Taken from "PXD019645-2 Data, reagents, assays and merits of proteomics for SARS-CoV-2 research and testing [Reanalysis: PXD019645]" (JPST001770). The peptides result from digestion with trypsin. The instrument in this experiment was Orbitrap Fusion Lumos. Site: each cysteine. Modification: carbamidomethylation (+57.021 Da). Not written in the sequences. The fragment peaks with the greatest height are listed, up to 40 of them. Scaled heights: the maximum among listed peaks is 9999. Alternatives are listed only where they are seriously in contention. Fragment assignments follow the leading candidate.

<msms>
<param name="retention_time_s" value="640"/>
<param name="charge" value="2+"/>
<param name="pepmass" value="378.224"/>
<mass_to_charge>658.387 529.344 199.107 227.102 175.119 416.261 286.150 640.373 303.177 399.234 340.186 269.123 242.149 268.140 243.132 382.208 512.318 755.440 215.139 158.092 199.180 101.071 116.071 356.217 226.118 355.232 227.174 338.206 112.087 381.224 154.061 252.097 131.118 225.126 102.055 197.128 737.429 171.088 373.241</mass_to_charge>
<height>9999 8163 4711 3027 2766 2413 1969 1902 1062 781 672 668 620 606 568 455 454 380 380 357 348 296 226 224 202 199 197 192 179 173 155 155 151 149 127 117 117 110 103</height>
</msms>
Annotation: y1+ (175.119), y3+ (303.177), y4+ (416.261), y5+ (529.344), y6+ (658.387), b2+ (227.102), b3+ (340.186), y1-NH3+ (158.092), y3-NH3+ (286.150), y4-NH3+ (399.234), y5-NH3+ (512.318), y6-H2O+ (640.373), a2+ (199.107), prec+ (755.440), II-CO internal (199.180), EI-CO internal (215.139), II internal (227.174), IGA internal (242.149), EI internal (243.132), EII-H2O internal (338.206), IIGA internal (355.232), EII internal (356.217), Imm-E (102.055), Imm-R-NH3 (112.087)
Peptide call: PEIIGAR (confidence 0.55) / EPIIGAR (confidence 0.15) / another sequence or form (confidence 0.30)
These differ by one swap of neighbours.